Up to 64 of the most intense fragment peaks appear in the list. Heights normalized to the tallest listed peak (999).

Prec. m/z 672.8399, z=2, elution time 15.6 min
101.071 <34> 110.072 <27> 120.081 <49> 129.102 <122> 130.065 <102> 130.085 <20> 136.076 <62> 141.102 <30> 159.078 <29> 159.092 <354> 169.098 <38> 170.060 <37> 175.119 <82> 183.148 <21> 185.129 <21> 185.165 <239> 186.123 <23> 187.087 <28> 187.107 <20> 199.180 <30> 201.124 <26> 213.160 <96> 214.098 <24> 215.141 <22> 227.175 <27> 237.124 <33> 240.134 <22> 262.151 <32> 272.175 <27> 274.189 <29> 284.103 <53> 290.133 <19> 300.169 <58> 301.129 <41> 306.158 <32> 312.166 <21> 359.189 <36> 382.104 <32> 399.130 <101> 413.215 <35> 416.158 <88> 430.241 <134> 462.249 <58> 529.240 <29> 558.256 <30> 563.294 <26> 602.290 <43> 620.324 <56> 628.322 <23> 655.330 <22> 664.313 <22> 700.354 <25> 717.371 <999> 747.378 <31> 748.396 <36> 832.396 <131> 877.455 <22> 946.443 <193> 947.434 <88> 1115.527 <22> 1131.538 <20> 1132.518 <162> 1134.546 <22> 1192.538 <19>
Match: VLWNDPGTGVMR
ID confidence: 99%
Theoretical neutral mass: 1343.6656 Da
Mass error: -0.3 ppm
Share of listed intensity explained: 62%
Bonds covered: 9 of 11
Neutral mass: 1343.665 Da
Stretches of unproven order: V1-L2, G9-V10
Matched peaks:
175.119 → y1+
306.158 → y2+
462.249 → y4+
563.294 → y5+
620.324 → y6+
717.371 → y7+
359.189 → y7++
832.396 → y8+
946.443 → y9+
1132.518 → y10+
213.160 → b2+
558.256 → y10-NH3++
185.165 → a2+
159.078 → int(GT)
272.175 → int(LW-CO)
300.169 → int(LW)
301.129 → int(WN)
416.158 → int(WND)
529.240 → int(LWND)
159.092 → Imm-W

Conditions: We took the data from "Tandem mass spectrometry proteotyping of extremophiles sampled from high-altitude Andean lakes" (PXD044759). Cells grown in liquid culture; proteins loaded on SP3 beads, reduced, alkylated and trypsin-digested; peptides analysed by shotgun LC-MS/MS on a Q Exactive HF. The sample: organism: unclassified Chromatiaceae bacterium; strain: isolate SS13; material: cells. The sample was digested using trypsin. Acquired on Q Exactive HF.